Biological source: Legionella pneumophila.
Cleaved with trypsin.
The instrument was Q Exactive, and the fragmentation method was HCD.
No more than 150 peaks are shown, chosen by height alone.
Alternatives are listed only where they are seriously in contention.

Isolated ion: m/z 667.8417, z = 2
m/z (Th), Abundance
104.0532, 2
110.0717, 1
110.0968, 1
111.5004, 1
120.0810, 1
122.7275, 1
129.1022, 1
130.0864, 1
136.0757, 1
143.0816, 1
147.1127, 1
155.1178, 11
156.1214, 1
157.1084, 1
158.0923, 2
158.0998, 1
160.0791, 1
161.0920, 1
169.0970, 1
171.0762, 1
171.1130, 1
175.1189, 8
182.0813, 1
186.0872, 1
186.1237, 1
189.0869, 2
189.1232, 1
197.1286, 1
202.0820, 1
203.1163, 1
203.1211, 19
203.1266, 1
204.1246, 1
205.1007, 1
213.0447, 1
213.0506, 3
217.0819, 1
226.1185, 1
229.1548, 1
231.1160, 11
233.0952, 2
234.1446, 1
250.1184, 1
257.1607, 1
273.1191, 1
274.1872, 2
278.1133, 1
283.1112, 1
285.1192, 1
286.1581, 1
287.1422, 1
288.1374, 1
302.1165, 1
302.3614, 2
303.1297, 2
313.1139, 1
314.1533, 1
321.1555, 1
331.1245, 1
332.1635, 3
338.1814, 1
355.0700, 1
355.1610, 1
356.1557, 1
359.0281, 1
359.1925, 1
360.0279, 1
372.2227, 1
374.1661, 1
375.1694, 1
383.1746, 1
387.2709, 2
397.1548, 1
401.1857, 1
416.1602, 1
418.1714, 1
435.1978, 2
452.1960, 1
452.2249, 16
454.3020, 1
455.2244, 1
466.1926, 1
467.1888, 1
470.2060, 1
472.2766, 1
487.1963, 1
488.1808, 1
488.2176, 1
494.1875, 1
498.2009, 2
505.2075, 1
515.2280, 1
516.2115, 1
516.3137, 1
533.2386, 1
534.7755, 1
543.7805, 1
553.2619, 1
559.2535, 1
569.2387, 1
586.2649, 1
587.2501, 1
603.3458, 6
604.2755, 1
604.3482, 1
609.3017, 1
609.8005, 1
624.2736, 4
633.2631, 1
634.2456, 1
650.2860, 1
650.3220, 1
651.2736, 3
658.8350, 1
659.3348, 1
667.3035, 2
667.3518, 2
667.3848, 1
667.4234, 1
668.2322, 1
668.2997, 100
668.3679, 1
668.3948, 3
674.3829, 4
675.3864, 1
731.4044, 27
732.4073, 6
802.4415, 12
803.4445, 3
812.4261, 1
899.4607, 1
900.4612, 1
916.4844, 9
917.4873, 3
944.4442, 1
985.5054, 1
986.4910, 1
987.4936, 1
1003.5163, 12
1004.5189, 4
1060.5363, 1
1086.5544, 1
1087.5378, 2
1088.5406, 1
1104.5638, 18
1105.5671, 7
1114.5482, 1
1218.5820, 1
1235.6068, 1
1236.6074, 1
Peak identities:
| m/z | ion |
|---|---|
| 175.1189 | y1 +R |
| 274.1872 | y2 +V |
| 387.2709 | y3 +L |
| 516.3137 | y4 +E |
| 603.3458 | y5 +S |
| 674.3829 | y6 +A |
| 731.4044 | y7 +G |
| 802.4415 | y8 +A |
| 916.4844 | y9 +N |
| 1003.5163 | y10 +S |
| 1104.5638 | y11 +T |
| 1235.6068 | y12 +M |
| 231.1160 | b2 +VM |
| 332.1635 | b3 +T |
| 533.2386 | b5 +SN |
| 604.2755 | b6 +A |
| 157.1084 | y1-18 |
| 158.0923 | y1-17 |
| 257.1607 | y2-17 |
| 899.4607 | y9-17 |
| 985.5054 | y10-18 |
| 986.4910 | y10-17 |
| 1086.5544 | y11-18 |
| 1087.5378 | y11-17 |
| 543.7805 | y11-18(2+) |
| 1218.5820 | y12-17 |
| 609.3017 | y12-18(2+) |
| 314.1533 | b3-18 |
| 401.1857 | b4-18 |
| 515.2280 | b5-18 |
| 516.2115 | b5-17 |
| 586.2649 | b6-18 |
| 587.2501 | b6-17 |
| 203.1211 | a2 |
| 658.8350 | precursor-18(2+) |
| 161.0920 | internal TS-28 |
| 171.0762 | internal TS-18 |
| 186.0872 | internal NA |
| 189.0869 | internal TS |
| 202.0820 | internal SN |
| 205.1007 | internal MT-28 |
| 217.0819 | internal SE |
| 233.0952 | internal MT |
| 273.1191 | internal SNA |
| 285.1192 | internal TSN-18 |
| 303.1297 | internal TSN |
| 374.1661 | internal TSNA |
| 104.0532 | imm M |
| 204.1246 | a2 isotope |
| 375.1694 | internal TSNA isotope |
| 604.3482 | y5 isotope |
| 609.8005 | y12-18(2+) isotope |
| 659.3348 | precursor-18(2+) isotope |
| 675.3864 | y6 isotope |
| 732.4073 | y7 isotope |
| 803.4445 | y8 isotope |
| 900.4612 | y9-17 isotope |
| 917.4873 | y9 isotope |
| 987.4936 | y10-17 isotope |
| 1004.5189 | y10 isotope |
| 1088.5406 | y11-17 isotope |
| 1105.5671 | y11 isotope |
| 1236.6074 | y12 isotope |
Putative peptide: VMTSNAGASELVR, 0.50 / VMTSNAGASEIVR, 0.50
Leucine and isoleucine cannot be told apart here.
Precursor neutral mass: 1333.669 Da